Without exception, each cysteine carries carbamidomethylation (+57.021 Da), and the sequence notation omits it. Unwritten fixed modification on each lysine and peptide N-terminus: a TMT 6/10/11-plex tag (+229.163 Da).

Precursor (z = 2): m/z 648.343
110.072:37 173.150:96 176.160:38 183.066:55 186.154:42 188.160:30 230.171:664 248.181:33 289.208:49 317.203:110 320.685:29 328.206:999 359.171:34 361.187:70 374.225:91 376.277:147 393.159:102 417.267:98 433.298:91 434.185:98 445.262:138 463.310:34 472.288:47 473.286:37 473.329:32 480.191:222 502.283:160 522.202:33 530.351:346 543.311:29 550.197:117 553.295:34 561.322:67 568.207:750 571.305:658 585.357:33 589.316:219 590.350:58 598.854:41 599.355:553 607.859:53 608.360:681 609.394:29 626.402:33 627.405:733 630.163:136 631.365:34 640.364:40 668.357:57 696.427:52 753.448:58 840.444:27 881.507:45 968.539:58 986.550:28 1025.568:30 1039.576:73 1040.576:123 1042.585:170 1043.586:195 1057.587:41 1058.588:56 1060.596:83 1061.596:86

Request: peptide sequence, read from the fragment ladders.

At charge 2+, a precursor m/z of 648.343 gives a neutral mass of 1294.671 Da.

y ladder as read from the C-terminus, with water plus a proton (19.018) as the base:
y1 376.277: +357.259 = K(+229.16)
y2 433.298: +57.021 = G
y3 530.351: +97.053 = P
y4 627.405: +97.054 = P
The last y ion falls 668.27 short of MH+, which corresponds to a gap that this step does not resolve

b-ion ladder, read starting at the N-terminus, from a single proton (1.007):
b1 317.203: +316.196 = S with the terminal +229.16
b2 374.225: +57.022 = G
b3 445.262: +71.037 = A
b4 502.283: +57.021 = G

Given the precursor mass, the b ion at 502.283 and the y ion at 627.405 break bonds that are 167.00 apart: S(+79.97)

The matching peptide is SGAGS(ph)PPGK; 1294.669 Da is its calculated mass.

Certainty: confident
Annotated peaks: y4 at 627.405 | intact tag at 230.171 | b5-H3PO4 at 571.305 | p-H3PO4^2+ at 599.355 | y3 at 530.351 | b4 at 502.283 | y1 at 376.277 | b3 at 445.262 | b1 at 317.203 | a3 at 417.267 | y2 at 433.298 | b2 at 374.225 | y6-H3PO4 at 753.448 | b6-H3PO4 at 668.357 | y5-H3PO4 at 696.427 | a1 at 289.208 | y8-H3PO4 at 881.507 | y4-H2O at 609.394